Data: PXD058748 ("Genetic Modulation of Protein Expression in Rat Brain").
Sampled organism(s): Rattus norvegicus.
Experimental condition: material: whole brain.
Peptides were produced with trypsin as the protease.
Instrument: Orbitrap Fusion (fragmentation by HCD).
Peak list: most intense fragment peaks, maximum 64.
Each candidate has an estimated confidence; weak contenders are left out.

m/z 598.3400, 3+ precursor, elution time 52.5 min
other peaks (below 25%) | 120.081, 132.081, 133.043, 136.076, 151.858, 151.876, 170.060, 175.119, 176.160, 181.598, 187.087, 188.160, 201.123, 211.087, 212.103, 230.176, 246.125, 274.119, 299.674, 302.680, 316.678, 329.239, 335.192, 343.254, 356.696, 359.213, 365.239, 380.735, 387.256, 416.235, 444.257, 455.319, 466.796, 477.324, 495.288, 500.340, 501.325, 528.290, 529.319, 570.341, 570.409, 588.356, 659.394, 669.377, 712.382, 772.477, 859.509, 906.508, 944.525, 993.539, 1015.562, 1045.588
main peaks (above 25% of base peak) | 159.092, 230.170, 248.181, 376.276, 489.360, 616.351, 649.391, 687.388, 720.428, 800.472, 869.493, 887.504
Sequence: [+229.1629]-EGLSALSWAC[+57.0215]LK[+229.1629] (prob. 0.99)
Modifications: a TMT 6/10/11-plex tag on the N-terminus, carbamidomethylation on C10 and a TMT 6/10/11-plex tag on K12 | Monoisotopic mass: 1791.9959 Da | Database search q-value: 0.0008 | From protein: Protein TANC1 (Tanc1, Q6F6B3) | Location: 1167-1178 | Protein's organism: Rattus norvegicus | Observed mass: 1791.998 Da | Order not fixed by the main ion series: none
Peak assignments: {"376.28": "y1", "489.36": "y2", "649.39": "y3", "720.43": "y4", "906.51": "y5", "993.54": "y6", "359.21": "b1", "416.24": "b2", "529.32": "b3", "616.35": "b4", "687.39": "b5", "800.47": "b6", "887.50": "b7", "669.38": "b5-H2O", "869.49": "b7-H2O", "501.33": "a3", "588.36": "a4", "659.39": "a5", "772.48": "a6", "859.51": "a7", "201.12": "internal LS", "246.13": "internal SW-CO", "274.12": "internal SW", "133.04": "C(cam) immonium", "159.09": "W immonium", "230.17": "cleaved tag"}